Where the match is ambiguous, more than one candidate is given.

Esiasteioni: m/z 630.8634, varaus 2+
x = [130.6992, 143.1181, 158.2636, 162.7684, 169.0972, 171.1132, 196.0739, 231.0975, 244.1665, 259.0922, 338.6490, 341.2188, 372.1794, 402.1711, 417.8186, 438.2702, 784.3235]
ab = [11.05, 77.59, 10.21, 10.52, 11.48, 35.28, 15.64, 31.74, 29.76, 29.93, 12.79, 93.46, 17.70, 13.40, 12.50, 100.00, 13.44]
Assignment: EELAPALVPPPK
ID confidence: 0.85
Modified residues: none
Mass error: -0.2 ppm
Intensity explained: 60%
Measured neutral mass: 1259.712 Da
Labelled peaks:
y2 244.1665
y3 341.2188
y4 438.2702
b2 259.0922
b3 372.1794
a2 231.0975
internal-AP 169.0972

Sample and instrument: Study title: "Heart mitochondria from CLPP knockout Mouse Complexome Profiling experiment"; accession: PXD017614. The sample was sourced from Mus musculus. Sample conditions: material: heart mitochondria; extract: digitonin, BN-PAGE gel slices. Digestion was done with trypsin. Run on Q Exactive. These are deconvoluted peaks, so an ion of higher charge, the precursor included, can appear at its 1+ m/z.